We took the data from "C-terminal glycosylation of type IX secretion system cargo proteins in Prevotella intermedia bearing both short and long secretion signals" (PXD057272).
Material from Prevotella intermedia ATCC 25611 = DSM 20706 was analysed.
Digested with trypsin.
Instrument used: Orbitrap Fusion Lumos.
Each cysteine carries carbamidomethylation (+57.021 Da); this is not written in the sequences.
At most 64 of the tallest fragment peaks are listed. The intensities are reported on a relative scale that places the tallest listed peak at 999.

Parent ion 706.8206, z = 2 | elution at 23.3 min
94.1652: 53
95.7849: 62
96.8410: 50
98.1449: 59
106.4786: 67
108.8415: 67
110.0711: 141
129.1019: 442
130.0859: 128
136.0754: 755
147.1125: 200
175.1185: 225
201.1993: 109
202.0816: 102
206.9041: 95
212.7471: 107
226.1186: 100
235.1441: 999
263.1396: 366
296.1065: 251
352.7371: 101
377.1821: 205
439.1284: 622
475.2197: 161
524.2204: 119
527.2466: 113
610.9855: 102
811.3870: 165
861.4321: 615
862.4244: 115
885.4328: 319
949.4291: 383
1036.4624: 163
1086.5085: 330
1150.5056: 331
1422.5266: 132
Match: YVNSPM[+15.9949]SQDIDK
Chance of being right: 40%
Annotation: y1-H2O 129.1019, y1-NH3 130.0859, imm(Y) 136.0754, y1 147.1125, internal NS 202.0816, a2 235.1441, b2 263.1396, b3 377.1821, y8++ 475.2197, y8-CH4SO 885.4328, y8 949.4291, y9 1036.4624, y10-CH4SO 1086.5085, y10 1150.5056